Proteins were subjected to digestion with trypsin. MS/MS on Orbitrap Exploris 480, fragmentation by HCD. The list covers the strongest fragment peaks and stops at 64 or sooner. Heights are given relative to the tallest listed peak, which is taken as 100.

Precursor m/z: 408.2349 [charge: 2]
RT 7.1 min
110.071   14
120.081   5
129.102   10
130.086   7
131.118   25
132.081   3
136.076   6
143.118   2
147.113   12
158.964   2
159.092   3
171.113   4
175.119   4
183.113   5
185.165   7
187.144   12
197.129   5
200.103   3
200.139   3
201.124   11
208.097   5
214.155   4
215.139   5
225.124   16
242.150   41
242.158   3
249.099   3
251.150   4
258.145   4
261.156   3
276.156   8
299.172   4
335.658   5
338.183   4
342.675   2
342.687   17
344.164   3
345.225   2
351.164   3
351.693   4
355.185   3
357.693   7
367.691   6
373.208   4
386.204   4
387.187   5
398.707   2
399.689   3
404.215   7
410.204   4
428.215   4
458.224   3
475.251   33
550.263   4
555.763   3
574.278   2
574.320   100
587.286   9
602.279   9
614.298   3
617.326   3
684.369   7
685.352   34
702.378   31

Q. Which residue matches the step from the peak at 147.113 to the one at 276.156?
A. With a residue mass of 129.043, glutamate (E) matches the gap of 129.043.

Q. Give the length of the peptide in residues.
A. 7 residues.

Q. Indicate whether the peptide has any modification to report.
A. No, none.

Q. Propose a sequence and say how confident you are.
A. IQVAQEK [high]

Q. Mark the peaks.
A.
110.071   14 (?)
120.081   5 (?)
129.102   10 (y1-H2O)
130.086   7 (y1-NH3)
131.118   25 (?)
132.081   3 (?)
136.076   6 (?)
143.118   2 (int. VA-CO)
147.113   12 (y1)
158.964   2 (?)
159.092   3 (?)
171.113   4 (int. VA)
175.119   4 (?)
183.113   5 (?)
185.165   7 (?)
187.144   12 (?)
197.129   5 (?)
200.103   3 (int. AQ)
200.139   3 (?)
201.124   11 (?)
208.097   5 (?)
214.155   4 (a2)
215.139   5 (?)
225.124   16 (b2-NH3)
242.150   41 (b2)
242.158   3 (?)
249.099   3 (?)
251.150   4 (?)
258.145   4 (y2-H2O)
261.156   3 (?)
276.156   8 (y2)
299.172   4 (int. QVA)
335.658   5 (?)
338.183   4 (?)
342.675   2 (?)
342.687   17 (y6-H2O^2+)
344.164   3 (?)
345.225   2 (?)
351.164   3 (?)
351.693   4 (y6^2+)
355.185   3 (?)
357.693   7 (?)
367.691   6 (?)
373.208   4 (?)
386.204   4 (y3-H2O)
387.187   5 (y3-NH3)
398.707   2 (?)
399.689   3 (?)
404.215   7 (y3)
410.204   4 (?)
428.215   4 (int. VAQE)
458.224   3 (y4-NH3)
475.251   33 (y4)
550.263   4 (?)
555.763   3 (?)
574.278   2 (?)
574.320   100 (y5)
587.286   9 (?)
602.279   9 (?)
614.298   3 (?)
617.326   3 (?)
684.369   7 (y6-H2O)
685.352   34 (y6-NH3)
702.378   31 (y6)

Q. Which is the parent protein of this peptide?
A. Serine/threonine-protein kinase 10 (STK10, O94804), residues 422 to 428.